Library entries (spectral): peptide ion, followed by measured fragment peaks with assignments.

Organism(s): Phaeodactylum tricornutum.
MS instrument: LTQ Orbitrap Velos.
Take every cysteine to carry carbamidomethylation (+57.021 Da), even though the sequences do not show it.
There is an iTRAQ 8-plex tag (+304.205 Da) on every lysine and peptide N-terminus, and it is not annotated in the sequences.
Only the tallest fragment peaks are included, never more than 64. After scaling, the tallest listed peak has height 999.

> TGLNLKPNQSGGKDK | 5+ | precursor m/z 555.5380
136.08 125
141.09 147
141.10 81
143.10 74
145.10 61
145.11 189
147.11 130
153.11 82
161.11 62
201.18 358
203.18 183
212.10 138 int. PN
219.19 405
221.19 155
287.66 92
305.21 135
305.22 201 whole tag
340.16 92 int. PNQ
388.28 143
395.20 210
402.25 94
404.21 94
406.26 108 b1
434.26 70
451.32 334 y1
461.30 103
463.28 236 b2
513.63 346 y9^3
521.29 89
528.33 80 y4^2
530.30 91
534.85 197
542.05 73
576.36 186 b3
591.87 67
592.36 465
600.36 294 y6^2
604.40 117
615.02 66
615.36 114
617.90 86
618.40 999 b6^2
648.91 594
655.88 64 y7-17^2
657.73 85 y10^3
664.39 101 y7^2
690.41 682 b4
720.38 136
721.42 116 y8^2
748.96 64
760.93 65 y9-18^2
761.43 157 y9-17^2
769.44 132
769.94 731 y9^2
789.40 255
803.49 138 b5
807.41 214
820.52 161
920.49 110
931.58 65
1234.67 78
1817.55 92
1859.91 73
1962.40 74
ID confidence: confident, 99%

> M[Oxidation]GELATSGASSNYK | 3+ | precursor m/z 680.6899
104.54 16
124.08 16
127.43 18
143.23 16
149.16 14
153.93 17
160.35 18
171.62 21
190.05 33
201.25 18
206.02 704
225.97 15
228.10 23
228.81 16
304.85 16
305.21 20 whole tag
316.84 17
329.62 20
411.72 30
451.32 81 y1
453.23 18
462.24 52
476.30 47
496.75 36
514.25 33
516.26 28
521.23 18
525.26 75
536.16 17
555.44 17
559.31 999 y8^2
560.64 19
569.78 28
584.02 21
597.83 21
614.38 58 y2
619.34 43
630.85 44
632.32 28
641.98 19
646.66 24
648.35 32
651.32 20
654.00 16
662.99 17
684.20 22
728.41 35 y3
751.38 30 b4
766.61 21
815.44 37 y4
822.43 59 b5
881.59 21
902.48 41 y5
918.00 19
923.47 29 b6
1004.86 18
1030.53 24 y7
1275.63 23
1776.93 18
1838.04 19
ID confidence: confident, 99%